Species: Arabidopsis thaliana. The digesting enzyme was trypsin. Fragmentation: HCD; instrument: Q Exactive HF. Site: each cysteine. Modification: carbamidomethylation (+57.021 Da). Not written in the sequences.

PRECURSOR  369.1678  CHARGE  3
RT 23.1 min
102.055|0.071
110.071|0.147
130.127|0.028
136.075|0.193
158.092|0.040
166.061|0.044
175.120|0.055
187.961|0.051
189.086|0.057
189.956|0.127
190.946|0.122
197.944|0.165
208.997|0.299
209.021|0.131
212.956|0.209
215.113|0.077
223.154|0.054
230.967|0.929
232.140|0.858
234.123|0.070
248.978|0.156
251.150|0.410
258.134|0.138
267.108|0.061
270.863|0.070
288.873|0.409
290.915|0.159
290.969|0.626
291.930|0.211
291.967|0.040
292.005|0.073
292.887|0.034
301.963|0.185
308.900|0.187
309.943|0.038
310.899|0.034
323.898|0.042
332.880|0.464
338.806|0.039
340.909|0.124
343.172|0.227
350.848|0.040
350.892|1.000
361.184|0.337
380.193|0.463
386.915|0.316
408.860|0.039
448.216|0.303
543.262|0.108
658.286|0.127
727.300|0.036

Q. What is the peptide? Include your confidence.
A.
  LHEYDSEGR - 99%

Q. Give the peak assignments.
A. 102.06 Imm-E, 110.07 Imm-H, 136.08 Imm-Y, 158.09 y1-NH3, 175.12 y1, 215.11 y2-NH3, 223.15 a2, 232.14 y2, 251.15 b2, 343.17 y3-H2O, 361.18 y3, 380.19 b3, 448.22 y4, 543.26 b4, 658.29 b5, 727.30 b6-H2O